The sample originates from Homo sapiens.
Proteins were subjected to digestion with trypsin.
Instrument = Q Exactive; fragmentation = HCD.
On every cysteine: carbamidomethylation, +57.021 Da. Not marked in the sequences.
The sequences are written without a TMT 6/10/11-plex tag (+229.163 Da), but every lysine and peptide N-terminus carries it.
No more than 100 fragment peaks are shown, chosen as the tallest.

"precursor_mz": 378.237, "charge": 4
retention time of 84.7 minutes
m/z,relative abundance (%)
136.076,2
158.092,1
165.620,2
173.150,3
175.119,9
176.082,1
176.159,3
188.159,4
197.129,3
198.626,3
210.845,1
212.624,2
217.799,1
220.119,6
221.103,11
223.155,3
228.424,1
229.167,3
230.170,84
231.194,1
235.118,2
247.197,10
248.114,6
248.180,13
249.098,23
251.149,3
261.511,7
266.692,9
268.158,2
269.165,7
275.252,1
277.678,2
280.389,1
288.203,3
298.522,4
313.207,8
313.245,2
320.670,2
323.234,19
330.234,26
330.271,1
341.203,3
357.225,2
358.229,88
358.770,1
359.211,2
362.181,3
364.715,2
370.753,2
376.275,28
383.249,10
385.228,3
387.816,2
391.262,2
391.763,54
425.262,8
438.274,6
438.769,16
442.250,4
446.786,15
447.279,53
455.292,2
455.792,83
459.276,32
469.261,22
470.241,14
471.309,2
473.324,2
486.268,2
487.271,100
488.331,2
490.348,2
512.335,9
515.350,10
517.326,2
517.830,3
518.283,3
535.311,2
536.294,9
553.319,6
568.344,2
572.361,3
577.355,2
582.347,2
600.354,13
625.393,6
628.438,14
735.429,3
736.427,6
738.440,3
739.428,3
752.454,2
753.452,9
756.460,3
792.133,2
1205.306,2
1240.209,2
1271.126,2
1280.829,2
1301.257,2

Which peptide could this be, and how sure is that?
QEIQHLRK (prob. 99%)

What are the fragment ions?
223.16: int HL-CO
230.17: cleaved tag
251.15: int HL
261.51: y4^3
266.69: y2^2
323.23: y3^2
330.23: a1
358.23: b1
376.28: y1
383.25: y4-NH3^2
391.76: y4^2
447.28: y5-NH3^2
455.79: y5^2
459.28: a2
469.26: b2-H2O
470.24: b2-NH3
487.27: b2
512.34: y6^2
515.35: y2-NH3
535.31: int QHLR
568.34: y7-NH3^2
572.36: a3
582.35: b3-H2O
600.35: b3
628.44: y3-NH3

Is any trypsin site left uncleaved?
1; cleavage was missed after R7.

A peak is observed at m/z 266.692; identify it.
m/z 266.692 represents y2^2, namely the last 2 residues (RK), charge 2+.

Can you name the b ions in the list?
b1, b2 and b3.

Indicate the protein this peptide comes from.
Sarcolemmal membrane-associated protein (SLMAP, Q14BN4), residues 497 to 504.